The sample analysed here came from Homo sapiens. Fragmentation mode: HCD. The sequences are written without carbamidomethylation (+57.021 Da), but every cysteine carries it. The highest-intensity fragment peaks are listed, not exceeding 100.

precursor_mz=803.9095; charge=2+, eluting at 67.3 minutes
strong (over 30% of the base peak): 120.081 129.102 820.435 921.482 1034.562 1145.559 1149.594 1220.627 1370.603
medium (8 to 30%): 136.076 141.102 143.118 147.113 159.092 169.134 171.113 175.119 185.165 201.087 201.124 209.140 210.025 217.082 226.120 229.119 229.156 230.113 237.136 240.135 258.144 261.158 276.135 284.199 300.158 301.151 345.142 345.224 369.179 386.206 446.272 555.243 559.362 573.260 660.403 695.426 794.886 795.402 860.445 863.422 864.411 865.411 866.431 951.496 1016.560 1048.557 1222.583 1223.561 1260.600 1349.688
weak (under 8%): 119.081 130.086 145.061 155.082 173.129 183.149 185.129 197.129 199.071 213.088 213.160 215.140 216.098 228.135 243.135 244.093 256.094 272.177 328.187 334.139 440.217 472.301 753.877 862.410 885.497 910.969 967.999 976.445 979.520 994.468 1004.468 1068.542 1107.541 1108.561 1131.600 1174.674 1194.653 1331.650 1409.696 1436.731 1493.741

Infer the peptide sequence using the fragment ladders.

Neutral precursor mass: 1605.804 Da, from m/z 803.9095 at charge 2+.

y series read C-terminus first; origin at water plus a proton (19.018):
y1 175.119: +156.101 = R
y3 345.224: +170.105 = a mass that would fit A + V, or G + L/I
y4 446.272: +101.048 = T
y5 559.362: +113.090 = L/I
y6 660.403: +101.041 = T
y7 820.435: +160.032 = C(+57.02)
y8 921.482: +101.047 = T
y9 1034.562: +113.080 = L/I
y10 1149.594: +115.032 = perhaps D
y11 1220.627: +71.033 = A
y 1493.741: +273.114 = a mass that would fit C(+57.02) + L/I, or S + W
Last y ion to whole peptide (MH+): 113.07 = L/I

From the N-terminus, the b series, with one proton (1.007) as its origin:
b2 171.113: +170.106 = a mass that would fit A + V, or G + L/I
b3 258.144: +87.031 = S

Between the cleavages of b 171.113 and y 1493.741, by the precursor mass: 57.04 = G
Between the cleavages of b 258.144 and y 1220.627, by the precursor mass: 129.05 = E

What the steps support is LGSEA(115.032 Da)LTCTLT(170.105 Da)R; they leave the rest open. L = Leu or Ile.

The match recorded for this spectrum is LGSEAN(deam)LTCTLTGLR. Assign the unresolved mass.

N(deam) weighs 115.027, for the gap of 115.032.
GL weighs 170.106, for the gap of 170.105.
The whole peptide comes to 1605.803 Da, against 1605.804 measured.

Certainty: 0.99
Matched peaks:
143.12: a2
171.11: b2
175.12: y1
240.14: b3-18
258.14: b3
300.16: int(AN(deam)L)
345.14: int(GSEA)
345.22: y3
369.18: b4-18
440.22: b5-18
446.27: y4
555.24: b6-18
559.36: y5
660.40: y6
795.40: precursor-17(2+)
820.44: y7
921.48: y8
1016.56: y9-18
1034.56: y9
1149.59: y10
1220.63: y11
1331.65: y12-18
1493.74: y14